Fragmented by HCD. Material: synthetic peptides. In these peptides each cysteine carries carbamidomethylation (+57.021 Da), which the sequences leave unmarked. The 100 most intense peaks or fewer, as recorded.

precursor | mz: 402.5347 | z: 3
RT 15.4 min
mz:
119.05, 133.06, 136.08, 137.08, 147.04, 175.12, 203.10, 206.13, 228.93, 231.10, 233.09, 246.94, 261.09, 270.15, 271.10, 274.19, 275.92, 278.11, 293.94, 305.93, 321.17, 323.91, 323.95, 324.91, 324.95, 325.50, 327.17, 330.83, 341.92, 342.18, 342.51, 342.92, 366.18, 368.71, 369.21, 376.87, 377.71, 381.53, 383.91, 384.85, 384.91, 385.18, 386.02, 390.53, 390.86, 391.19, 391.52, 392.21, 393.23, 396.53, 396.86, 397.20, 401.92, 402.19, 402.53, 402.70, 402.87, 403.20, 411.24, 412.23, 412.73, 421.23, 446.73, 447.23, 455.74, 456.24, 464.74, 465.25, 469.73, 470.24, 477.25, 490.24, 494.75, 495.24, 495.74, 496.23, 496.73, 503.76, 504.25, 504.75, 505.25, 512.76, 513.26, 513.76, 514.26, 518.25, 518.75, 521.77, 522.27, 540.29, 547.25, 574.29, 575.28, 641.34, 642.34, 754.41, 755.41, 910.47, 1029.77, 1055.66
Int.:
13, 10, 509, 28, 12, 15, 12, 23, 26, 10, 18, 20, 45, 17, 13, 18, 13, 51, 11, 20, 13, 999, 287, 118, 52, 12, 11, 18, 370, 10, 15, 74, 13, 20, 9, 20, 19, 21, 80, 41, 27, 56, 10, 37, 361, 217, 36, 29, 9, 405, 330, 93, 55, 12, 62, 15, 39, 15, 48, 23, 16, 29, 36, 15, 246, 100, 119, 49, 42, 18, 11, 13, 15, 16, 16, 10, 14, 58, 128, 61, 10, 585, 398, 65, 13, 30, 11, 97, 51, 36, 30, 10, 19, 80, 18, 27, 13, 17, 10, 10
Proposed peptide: YNSSLTEHVR
Match confidence: 99%
Alternative assignments: none
Modified residues: none
Chemical formula: C51H80N16O18
Calculated mass: 1204.5836 Da
Mass error: -1.1 ppm
Measured neutral mass: 1204.582 Da
Order not fixed by the main ion series: none
Peak identities:
136.08	immonium Y
137.08	immonium Y+i
175.12	y1
203.10	internal TE-28
206.13	y3^2
231.10	internal TE
261.09	b2-17
274.19	y2
278.11	b2
321.17	y5^2
366.18	internal EHV
368.71	y6-18^2
369.21	y6-18^2+i
377.71	y6^2
396.53	parent-18^3
396.86	parent-18^3+i
397.20	parent-18^3+2i
402.53	parent^3
402.87	parent^3+i
411.24	y3
412.23	y7-18^2
412.73	y7-18^2+i
421.23	y7^2
455.74	y8-18^2
456.24	y8-18^2+i
464.74	y8^2
465.25	y8^2+i
512.76	y9-18^2
513.26	y9-18^2+i
513.76	y9-18^2+2i
514.26	y9-18^2+3i
521.77	y9^2
522.27	y9^2+i
540.29	y4
547.25	b5-18
641.34	y5
642.34	y5+i
754.41	y6
910.47	y8-18